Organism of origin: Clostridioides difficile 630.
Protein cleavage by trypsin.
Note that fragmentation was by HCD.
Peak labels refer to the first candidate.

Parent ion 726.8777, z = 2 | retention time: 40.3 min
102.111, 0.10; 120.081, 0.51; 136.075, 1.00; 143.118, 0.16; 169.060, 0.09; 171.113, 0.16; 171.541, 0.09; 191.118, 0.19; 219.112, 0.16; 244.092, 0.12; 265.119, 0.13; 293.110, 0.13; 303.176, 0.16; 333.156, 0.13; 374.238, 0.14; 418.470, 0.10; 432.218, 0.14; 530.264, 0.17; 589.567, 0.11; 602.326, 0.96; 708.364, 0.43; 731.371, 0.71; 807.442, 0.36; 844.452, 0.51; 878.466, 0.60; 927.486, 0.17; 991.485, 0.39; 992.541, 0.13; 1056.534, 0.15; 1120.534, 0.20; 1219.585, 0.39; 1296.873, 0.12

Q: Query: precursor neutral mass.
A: With 1.00728 as the proton mass, (m/z − 1.00728) × 2 = 1451.741 Da.

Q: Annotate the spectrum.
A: imm F at 120.08, imm Y at 136.08, a2 at 191.12, b2 at 219.11, b3 at 333.16, y3 at 374.24, y6 at 708.36, y7 at 807.44, y8 at 878.47

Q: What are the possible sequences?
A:
#1 FANELAVGNYNIK 99%

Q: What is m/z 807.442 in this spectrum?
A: The ion observed at m/z 807.442 is y7. It represents the last 7 residues (VGNYNIK), charge 1+.

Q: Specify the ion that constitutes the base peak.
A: Peak m/z 136.075 -> imm Y: the immonium ion of tyrosine.

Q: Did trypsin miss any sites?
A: Missed cleavages: none.

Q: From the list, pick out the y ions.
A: y3, y6, y7 and y8.